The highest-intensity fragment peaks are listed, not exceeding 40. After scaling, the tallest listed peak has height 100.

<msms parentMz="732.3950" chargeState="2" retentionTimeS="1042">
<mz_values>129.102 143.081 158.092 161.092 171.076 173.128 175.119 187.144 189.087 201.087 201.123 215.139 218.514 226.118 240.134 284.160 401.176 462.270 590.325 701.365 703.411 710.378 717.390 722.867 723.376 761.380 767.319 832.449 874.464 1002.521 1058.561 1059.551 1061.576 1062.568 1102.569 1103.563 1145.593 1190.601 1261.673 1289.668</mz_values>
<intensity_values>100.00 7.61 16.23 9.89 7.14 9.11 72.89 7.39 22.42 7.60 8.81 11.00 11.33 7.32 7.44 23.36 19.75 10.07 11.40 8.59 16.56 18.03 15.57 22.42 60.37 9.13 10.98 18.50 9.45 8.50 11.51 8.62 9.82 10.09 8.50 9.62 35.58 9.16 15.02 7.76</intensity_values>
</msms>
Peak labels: y1 = 175.119, y4 = 462.270, y5 = 590.325, y6 = 703.411, y7 = 832.449, b2 = 189.087, b7 = 761.380, b8 = 874.464, b9 = 1002.521, b10 = 1103.563, b11 = 1190.601, b12 = 1289.668, y1-NH3 = 158.092, y9-NH3 = 1058.561, y10-NH3 = 1145.593, b2-H2O = 171.076, b3-H2O = 284.160, a2 = 161.092, a12 = 1261.673, int(IS-CO) = 173.128, int(TI-CO) = 187.144, int(IS) = 201.123, int(TI) = 215.139
Best candidate: STISSREIQTSVR (99%)
PTMs: none
Molecular formula: C59H106N20O23
Error: +1.0 ppm
Backbone bonds with an ion: 8 of 12
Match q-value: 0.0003

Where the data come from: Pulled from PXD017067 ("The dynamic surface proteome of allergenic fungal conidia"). Sample details: organism: Alternaria alternata; material: resting conidia. For digestion, trypsin was used. Mass spectrometer used: Q Exactive.